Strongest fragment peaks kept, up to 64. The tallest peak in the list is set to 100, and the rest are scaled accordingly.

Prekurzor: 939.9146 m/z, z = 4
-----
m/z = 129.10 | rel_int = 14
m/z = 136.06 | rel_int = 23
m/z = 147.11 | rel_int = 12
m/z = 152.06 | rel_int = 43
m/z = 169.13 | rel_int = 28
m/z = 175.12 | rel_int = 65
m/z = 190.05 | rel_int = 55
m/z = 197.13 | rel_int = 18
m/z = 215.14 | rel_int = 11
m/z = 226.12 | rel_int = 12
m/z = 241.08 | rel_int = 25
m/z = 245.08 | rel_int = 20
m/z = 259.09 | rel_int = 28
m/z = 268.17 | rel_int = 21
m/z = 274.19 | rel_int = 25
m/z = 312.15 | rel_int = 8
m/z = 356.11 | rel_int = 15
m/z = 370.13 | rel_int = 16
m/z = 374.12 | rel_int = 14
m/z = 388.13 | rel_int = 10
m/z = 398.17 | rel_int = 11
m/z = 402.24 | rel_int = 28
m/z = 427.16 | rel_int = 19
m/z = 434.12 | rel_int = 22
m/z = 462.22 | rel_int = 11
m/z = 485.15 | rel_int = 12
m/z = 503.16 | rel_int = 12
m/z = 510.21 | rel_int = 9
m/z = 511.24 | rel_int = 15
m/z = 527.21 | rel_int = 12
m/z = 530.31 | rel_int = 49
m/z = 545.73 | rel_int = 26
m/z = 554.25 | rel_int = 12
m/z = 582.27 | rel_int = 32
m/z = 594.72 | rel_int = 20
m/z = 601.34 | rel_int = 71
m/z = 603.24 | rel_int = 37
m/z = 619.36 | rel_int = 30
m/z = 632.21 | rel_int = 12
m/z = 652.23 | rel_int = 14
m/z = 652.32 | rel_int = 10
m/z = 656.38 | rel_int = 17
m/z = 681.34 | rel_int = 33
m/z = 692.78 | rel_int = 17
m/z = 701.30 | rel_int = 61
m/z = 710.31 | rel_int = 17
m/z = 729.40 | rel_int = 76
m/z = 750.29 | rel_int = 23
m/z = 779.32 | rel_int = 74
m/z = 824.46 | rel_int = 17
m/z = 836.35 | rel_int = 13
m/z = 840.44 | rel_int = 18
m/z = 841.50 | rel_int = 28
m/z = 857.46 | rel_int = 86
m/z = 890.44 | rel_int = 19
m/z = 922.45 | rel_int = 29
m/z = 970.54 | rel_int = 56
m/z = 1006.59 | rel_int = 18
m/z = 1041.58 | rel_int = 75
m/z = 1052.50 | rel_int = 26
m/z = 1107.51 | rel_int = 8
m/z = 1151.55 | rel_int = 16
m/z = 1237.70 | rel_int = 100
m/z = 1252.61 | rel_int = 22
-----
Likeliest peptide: RGNNS(ph)AVGS(ph)NADLTIEEDEEEEPVALQQAQQVR (confidence 0.99)
PTMs: phosphorylation on S5 and phosphorylation on S9; Elemental formula: C146H240N46O66P2; Precursor mass error: -0.5 ppm; Intensity explained: 67%; Bonds covered: 13 of 32; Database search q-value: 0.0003; From protein: Caveolae-associated protein 2 (Cavin2, Q63918); Location: 355-387; Neutral mass: 3755.629 Da
Assigned peaks: 169.13 -> int(PV-CO); 175.12 -> y1; 197.13 -> int(PV); 215.14 -> int(LT); 241.08 -> int(EE-H2O); 245.08 -> int(ED); 259.09 -> int(EE); 268.17 -> int(PVA); 274.19 -> y2; 356.11 -> int(EED-H2O); 370.13 -> int(EEE-H2O); 374.12 -> int(EED); 388.13 -> int(EEE); 402.24 -> y3; 503.16 -> int(EEDE); 510.21 -> b10-H3PO4++; 511.24 -> b5-H3PO4; 530.31 -> y4; 545.73 -> b11-H3PO4++; 582.27 -> b6-H3PO4; 601.34 -> y5; 603.24 -> b12-H3PO4++; 619.36 -> y11++; 652.23 -> b12++; 681.34 -> b7-H3PO4; 710.31 -> b14-H3PO4++; 729.40 -> y6; 750.29 -> b14-H2O++; 779.32 -> b7; 836.35 -> b8; 840.44 -> y7-NH3; 857.46 -> y7; 970.54 -> y8; 1041.58 -> y9; 1237.70 -> y11

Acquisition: Origin (species): Mus musculus. The sample: strain: MMTV-PyMT tumour-derived cancer cells; material: cultured tumour epithelial cells; time: 2 days; extract: phosphopeptides (TiO2 enrichment). Digested with trypsin. The instrument was Q Exactive.